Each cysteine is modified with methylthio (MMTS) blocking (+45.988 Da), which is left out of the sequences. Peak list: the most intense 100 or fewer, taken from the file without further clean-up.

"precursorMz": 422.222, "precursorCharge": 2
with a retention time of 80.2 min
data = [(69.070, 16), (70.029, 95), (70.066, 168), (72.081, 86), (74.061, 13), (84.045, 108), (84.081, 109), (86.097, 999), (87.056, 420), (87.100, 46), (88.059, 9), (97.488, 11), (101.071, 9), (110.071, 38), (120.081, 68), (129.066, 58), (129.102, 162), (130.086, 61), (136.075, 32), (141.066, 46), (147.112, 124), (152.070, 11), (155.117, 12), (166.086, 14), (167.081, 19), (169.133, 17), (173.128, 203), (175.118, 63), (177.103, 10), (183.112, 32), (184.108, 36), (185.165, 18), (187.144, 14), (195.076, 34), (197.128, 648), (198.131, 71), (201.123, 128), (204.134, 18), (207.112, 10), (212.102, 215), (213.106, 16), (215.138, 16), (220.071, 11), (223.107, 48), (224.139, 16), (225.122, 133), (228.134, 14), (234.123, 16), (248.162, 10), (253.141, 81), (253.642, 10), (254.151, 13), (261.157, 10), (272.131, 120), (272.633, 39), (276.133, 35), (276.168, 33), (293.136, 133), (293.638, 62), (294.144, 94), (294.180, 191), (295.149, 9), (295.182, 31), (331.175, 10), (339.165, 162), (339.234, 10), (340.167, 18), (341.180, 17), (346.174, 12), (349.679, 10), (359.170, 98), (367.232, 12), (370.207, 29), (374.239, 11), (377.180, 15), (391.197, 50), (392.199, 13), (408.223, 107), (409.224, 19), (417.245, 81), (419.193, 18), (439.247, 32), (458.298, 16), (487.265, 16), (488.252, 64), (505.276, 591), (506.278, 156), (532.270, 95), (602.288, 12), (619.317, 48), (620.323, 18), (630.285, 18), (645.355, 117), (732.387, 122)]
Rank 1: [Gln->pyro-Glu]-QLNPNFK 99%
Mods: cyclisation to pyroglutamate on the N-terminus; Backbone bonds with an ion: 5 of 6; Protein's organism: Saccharomyces cerevisiae; Measured neutral mass: 842.429 Da
Ion assignments:
86.097  imm L/I
197.128  a2
505.276  y4
87.056  imm N
212.102  internal NP
294.180  y2
70.066  imm P
129.102  y1-H2O
339.165  b3
506.278  y4 isotope
225.122  b2
147.112  y1
84.081  imm K-NH3
84.045  a1
408.223  y3
359.170  internal PNF
253.141  y4(2+)
198.131  a2 isotope
120.081  imm F
488.252  y4-NH3
130.086  y1-NH3
391.197  y3-NH3
619.317  y5
87.100  imm L/I isotope
184.108  internal NP-CO
276.168  y2-H2O
295.182  y2 isotope
409.224  y3 isotope
620.323  y5 isotope
419.193  b4-NH3
340.167  b3 isotope
487.265  y4-H2O
213.106  internal NP isotope
228.134  internal LN
392.199  y3-NH3 isotope
602.288  y5-NH3
253.642  y4(2+) isotope
207.112  b2-H2O
101.071  imm Q
88.059  imm N isotope

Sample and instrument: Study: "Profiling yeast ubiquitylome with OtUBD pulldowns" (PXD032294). The sample was sourced from Saccharomyces cerevisiae. Recorded for this sample: material: whole cell lysate, affinity pulldown eluate; medium: YPD; time: mid-exponential phase. For digestion, trypsin was used. The mass spectrometer used for acquisition was Q Exactive.